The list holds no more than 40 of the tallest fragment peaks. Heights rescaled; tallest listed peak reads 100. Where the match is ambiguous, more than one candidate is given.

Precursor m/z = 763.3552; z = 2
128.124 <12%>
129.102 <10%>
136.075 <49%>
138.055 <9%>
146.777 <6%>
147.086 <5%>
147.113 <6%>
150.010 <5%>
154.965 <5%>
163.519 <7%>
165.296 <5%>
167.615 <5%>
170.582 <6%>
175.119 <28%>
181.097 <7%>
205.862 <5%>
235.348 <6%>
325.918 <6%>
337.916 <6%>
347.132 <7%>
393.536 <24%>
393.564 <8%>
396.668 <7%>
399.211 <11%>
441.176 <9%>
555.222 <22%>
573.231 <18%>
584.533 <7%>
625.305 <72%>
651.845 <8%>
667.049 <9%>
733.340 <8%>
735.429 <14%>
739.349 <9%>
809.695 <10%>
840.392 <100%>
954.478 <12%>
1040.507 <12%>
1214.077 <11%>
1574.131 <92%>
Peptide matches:
  [Gln->pyro-Glu]-QPYNSITNPESHR - near certain, 99%
PTMs: cyclisation to pyroglutamate on the N-terminus; Molecular formula: C65H96N20O23; Monoisotopic mass: 1524.6957 Da; Error: +0.1 ppm; Bonds covered: 7 of 12; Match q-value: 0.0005; Stretches of unproven order: Q1-N4, P9-E10, S11-H12
Identified fragments: 175.119 = y1, 399.211 = y3, 625.305 = y5, 739.349 = y6, 840.392 = y7, 1040.507 = y9, 573.231 = b5, 555.222 = b5-H2O, 181.097 = a2, 136.075 = imm Y

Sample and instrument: Sample source (organism): Schistosoma mansoni. Experimental condition: material: esophageal fragment of adult worm; time: adult, 45 days after mouse infection. The enzyme used for digestion was trypsin. For these measurements the instrument was Q Exactive HF.